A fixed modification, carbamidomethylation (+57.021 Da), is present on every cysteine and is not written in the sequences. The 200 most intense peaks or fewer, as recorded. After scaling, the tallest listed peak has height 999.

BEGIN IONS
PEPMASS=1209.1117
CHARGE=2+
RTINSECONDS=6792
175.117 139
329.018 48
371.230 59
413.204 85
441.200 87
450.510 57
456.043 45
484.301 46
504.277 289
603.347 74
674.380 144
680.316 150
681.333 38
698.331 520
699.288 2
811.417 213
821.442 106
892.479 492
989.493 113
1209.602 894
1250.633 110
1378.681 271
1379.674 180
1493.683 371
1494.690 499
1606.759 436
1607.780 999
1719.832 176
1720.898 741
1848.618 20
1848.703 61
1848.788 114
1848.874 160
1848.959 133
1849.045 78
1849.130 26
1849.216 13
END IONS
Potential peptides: {"[Gln->pyro-Glu]-QTDIKEILDEEEVAFAVTLDR": 0.99}
PTMs: cyclisation to pyroglutamate on the N-terminus
Chemical formula: C106H169N25O39
Explained intensity: 54%
Bond coverage: 12 of 20
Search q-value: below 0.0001
Measured neutral mass: 2416.209 Da
Residues the ladder does not order: Q1-I4, E10-V13, T18-D20
Explained peaks:
- b6, 698.331
- y13 M+1, 1494.690
- y8, 892.479
- y14, 1606.759
- y13, 1493.683
- y4, 504.277
- y12, 1378.681
- b7, 811.417
- y12 M+1, 1379.674
- b6-H2O, 680.316
- y6, 674.380
- y1, 175.117
- y16, 1848.959
- y7, 821.442
- b4, 441.200
- a4, 413.204
- y5, 603.347
- internal IKE, 371.230
- y12-NH3++, 681.333

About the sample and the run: The sample was taken from Sordaria macrospora. Peptides were produced with trypsin as the protease.